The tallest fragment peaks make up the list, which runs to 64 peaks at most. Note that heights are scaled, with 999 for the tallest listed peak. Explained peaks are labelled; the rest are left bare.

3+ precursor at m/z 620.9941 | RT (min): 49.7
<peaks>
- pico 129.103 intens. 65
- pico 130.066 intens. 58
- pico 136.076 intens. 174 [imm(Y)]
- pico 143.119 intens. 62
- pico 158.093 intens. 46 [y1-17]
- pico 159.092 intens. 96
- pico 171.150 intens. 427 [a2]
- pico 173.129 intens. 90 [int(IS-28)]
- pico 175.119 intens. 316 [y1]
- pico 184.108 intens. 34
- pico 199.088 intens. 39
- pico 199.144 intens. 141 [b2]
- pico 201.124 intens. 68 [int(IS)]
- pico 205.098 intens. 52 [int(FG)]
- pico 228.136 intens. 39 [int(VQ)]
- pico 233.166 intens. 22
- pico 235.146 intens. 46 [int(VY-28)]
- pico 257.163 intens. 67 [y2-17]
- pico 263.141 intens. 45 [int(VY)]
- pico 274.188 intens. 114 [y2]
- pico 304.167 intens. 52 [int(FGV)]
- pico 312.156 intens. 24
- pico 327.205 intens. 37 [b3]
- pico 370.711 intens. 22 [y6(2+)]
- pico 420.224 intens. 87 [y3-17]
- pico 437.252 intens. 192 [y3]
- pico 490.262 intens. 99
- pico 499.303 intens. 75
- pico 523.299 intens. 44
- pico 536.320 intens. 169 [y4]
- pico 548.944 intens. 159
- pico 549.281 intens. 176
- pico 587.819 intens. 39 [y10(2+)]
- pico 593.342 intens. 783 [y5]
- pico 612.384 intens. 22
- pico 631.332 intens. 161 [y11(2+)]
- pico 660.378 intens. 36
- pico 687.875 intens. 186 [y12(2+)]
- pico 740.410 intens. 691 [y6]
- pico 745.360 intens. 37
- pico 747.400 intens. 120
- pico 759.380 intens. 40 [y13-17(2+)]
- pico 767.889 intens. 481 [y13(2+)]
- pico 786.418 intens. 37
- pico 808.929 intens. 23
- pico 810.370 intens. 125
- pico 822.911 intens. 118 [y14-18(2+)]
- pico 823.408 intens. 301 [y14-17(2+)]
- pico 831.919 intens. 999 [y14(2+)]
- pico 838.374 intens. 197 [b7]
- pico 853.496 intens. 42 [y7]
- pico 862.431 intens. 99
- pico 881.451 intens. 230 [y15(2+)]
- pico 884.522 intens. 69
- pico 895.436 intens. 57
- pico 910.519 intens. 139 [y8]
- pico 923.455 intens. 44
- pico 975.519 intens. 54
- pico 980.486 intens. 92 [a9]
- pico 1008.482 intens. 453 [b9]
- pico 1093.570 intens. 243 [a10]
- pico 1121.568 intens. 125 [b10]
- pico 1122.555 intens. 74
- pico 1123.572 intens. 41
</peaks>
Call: VVQC(cam)ISELGIFGVYVR and a sodium ion in place of a proton (+21.982 Da), position not fixed by the fragments (prob. 0.90)
Protein: Glutathione synthetase (GSS, P48637) | Residues: 419-434 | Organism: Homo sapiens | Neutral mass: 1859.960 Da

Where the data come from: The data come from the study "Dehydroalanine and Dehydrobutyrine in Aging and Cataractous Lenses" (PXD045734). This sample is of Homo sapiens origin. Sample details: material: lens fiber cells; extract: urea-insoluble fraction. Protease for the digest: trypsin. Instrument = Q Exactive; fragmentation = HCD.